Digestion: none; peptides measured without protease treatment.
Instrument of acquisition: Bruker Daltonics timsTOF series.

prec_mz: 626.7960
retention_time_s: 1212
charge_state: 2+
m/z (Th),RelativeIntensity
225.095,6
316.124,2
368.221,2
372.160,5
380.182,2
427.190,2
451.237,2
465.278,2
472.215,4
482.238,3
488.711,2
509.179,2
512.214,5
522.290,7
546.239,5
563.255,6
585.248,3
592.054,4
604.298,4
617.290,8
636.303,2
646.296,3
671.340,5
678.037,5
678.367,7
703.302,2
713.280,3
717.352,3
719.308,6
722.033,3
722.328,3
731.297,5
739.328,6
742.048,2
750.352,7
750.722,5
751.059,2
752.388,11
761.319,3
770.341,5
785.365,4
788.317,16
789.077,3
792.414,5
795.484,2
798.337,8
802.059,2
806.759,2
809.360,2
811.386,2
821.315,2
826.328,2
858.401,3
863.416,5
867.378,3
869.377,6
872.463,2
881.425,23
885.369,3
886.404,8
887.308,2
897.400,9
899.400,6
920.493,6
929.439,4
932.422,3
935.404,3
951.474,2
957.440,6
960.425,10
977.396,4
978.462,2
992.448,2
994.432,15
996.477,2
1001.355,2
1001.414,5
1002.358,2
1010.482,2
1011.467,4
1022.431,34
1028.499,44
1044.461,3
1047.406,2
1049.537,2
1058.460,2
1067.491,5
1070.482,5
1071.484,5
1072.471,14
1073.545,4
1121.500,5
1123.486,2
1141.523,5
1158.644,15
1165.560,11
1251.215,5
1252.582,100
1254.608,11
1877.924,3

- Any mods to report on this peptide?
  None to report.

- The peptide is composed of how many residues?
  11 residues in total.

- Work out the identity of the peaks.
  368.221 → y3 +HVL
465.278 → y4 +P
522.290 → y5 +G
752.388 → y7 +TE
881.425 → y8 +E
1028.499 → y9 +F
1165.560 → y10 +H
225.095 → b2 +SH
372.160 → b3 +F
731.297 → b6 +ETE
788.317 → b7 +G
885.369 → b8 +P
1022.431 → b9 +H
1121.500 → b10 +V
863.416 → y8-H2O
1010.482 → y9-H2O
713.280 → b6-H2O
867.378 → b8-H2O
703.302 → a6
994.432 → a9
1252.582 → p

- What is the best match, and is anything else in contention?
  SHFETEGPHVL
Confidence: near certain
Other possibilities: none found

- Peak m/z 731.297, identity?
  mz=731.297; ion=b6; description=the first 6 residues (SHFETE), charge 1+

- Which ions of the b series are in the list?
  b2, b3, b6, b7, b8, b9 and b10.

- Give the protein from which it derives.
  Complement C4-A (C4A, P0C0L4), residues 1513 to 1523 (other genes whose proteins hold it: 1).

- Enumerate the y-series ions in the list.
  y3, y4, y5, y7, y8, y9 and y10.